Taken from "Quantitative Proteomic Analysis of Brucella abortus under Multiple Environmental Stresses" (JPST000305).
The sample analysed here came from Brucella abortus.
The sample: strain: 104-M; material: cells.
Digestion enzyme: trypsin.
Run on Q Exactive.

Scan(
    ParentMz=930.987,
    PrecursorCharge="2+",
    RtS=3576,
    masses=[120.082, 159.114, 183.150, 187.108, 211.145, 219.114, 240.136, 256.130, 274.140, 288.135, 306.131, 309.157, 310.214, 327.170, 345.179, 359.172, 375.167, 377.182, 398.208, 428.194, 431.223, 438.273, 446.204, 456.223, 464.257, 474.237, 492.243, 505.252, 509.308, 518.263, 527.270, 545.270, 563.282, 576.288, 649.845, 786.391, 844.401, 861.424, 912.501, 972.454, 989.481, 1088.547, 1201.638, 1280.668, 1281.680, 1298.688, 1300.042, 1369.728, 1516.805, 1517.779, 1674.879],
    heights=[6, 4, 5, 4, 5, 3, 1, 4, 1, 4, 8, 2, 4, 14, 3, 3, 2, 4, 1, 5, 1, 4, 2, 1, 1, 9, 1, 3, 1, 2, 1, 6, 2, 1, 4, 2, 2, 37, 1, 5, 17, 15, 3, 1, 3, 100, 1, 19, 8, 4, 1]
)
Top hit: SVSAFAPIVQPSTAGWSR (prob. 0.99)
PTMs: none
Theoretical neutral mass: 1859.9530 Da
Bonds covered: 11 of 17
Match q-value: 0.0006
Protein: S-formylglutathione hydrolase (BruAb1_0124, Q57FP4)
Protein positions: 166-183
Precursor neutral mass: 1859.959 Da
Explained peaks:
| m/z | ion |
|---|---|
| 120.082 | imm(F) |
| 159.114 | a2 |
| 183.150 | PI-28 internal |
| 187.108 | b2 |
| 211.145 | PI internal |
| 219.114 | AF internal |
| 256.130 | b3-18 |
| 274.140 | b3 |
| 310.214 | PIV internal |
| 327.170 | b4-18 |
| 345.179 | b4 |
| 377.182 | SAFA internal |
| 438.273 | PIVQ internal |
| 474.237 | b5-18 |
| 492.243 | b5 |
| 505.252 | y4 |
| 545.270 | b6-18 |
| 563.282 | b6 |
| 576.288 | y5 |
| 649.845 | y12^2 |
| 844.401 | y8-17 |
| 861.424 | y8 |
| 972.454 | y9-17 |
| 989.481 | y9 |
| 1088.547 | y10 |
| 1201.638 | y11 |
| 1280.668 | y12-18 |
| 1281.680 | y12-17 |
| 1298.688 | y12 |
| 1369.728 | y13 |
| 1516.805 | y14 |
| 1674.879 | y16 |